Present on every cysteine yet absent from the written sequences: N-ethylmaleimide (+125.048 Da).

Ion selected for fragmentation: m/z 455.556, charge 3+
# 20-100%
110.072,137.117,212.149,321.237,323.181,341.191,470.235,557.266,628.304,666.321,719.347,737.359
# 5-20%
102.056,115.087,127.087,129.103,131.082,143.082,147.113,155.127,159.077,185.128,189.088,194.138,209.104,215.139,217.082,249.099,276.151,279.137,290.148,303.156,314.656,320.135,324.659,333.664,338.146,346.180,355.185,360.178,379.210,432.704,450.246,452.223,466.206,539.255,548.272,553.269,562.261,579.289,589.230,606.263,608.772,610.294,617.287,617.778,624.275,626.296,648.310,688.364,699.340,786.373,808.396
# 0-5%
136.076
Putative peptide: [-17.0265]-QYLYPAAADQNK (0.40)
Measured neutral mass: 1363.646 Da
Peak labels:
557.266: y5-H2O
628.304: y6-H2O
719.347: b6
648.310: b5
699.340: y7-H2O
131.082: y2²⁺
129.103: y1-H2O
279.137: y5-H2O²⁺
314.656: y6-H2O²⁺
147.113: y1
136.076: immonium Y

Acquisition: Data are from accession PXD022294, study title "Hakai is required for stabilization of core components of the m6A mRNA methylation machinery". The sample derives from Drosophila melanogaster. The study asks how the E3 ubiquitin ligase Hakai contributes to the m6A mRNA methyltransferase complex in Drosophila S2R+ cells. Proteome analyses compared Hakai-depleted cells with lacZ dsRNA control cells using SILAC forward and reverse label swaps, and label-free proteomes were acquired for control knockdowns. Sample details: strain: S2R+; material: cells; silac mix: Hakai knockdown (heavy) vs lacZ control knockdown (light), forward. The digesting enzyme was trypsin. Tandem mass spectra were obtained on Q Exactive Plus by means of HCD fragmentation.